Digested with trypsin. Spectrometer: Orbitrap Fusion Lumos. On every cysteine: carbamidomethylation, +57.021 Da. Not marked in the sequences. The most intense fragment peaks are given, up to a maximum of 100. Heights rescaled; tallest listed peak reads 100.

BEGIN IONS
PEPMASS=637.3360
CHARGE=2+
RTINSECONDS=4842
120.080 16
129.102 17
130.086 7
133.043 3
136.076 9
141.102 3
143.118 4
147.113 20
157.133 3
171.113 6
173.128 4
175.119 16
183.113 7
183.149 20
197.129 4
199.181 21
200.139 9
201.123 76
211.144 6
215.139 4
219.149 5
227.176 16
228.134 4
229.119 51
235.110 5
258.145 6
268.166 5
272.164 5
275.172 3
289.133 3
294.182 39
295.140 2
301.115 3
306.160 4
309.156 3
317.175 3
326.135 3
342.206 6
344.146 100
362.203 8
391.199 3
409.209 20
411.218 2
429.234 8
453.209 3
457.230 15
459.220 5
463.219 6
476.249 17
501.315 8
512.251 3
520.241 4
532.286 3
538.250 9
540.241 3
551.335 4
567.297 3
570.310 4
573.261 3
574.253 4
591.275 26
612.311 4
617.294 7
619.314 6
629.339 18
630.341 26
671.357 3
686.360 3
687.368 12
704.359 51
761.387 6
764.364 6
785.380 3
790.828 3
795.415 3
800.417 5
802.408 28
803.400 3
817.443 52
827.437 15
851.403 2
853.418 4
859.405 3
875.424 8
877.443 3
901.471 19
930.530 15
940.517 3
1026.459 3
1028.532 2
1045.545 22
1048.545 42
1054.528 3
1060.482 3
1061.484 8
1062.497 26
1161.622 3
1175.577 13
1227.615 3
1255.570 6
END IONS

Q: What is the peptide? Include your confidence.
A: DLDIILDNSQK [0.99]

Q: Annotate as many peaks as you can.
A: y1-18 129.102 | y1-17 130.086 | y1 147.113 | int(II-28) 199.181 | a2 201.123 | int(II) 227.176 | b2 229.119 | y2-17 258.145 | y2 275.172 | b3-18 326.135 | int(LDI) 342.206 | b3 344.146 | y3 362.203 | a4 429.234 | b4 457.230 | y4-17 459.220 | y4 476.249 | b5 570.310 | y5-18 573.261 | y5-17 574.253 | y5 591.275 | y6 704.359 | y7-17 800.417 | y7 817.443 | y8 930.530 | y9-17 1028.532 | y9 1045.545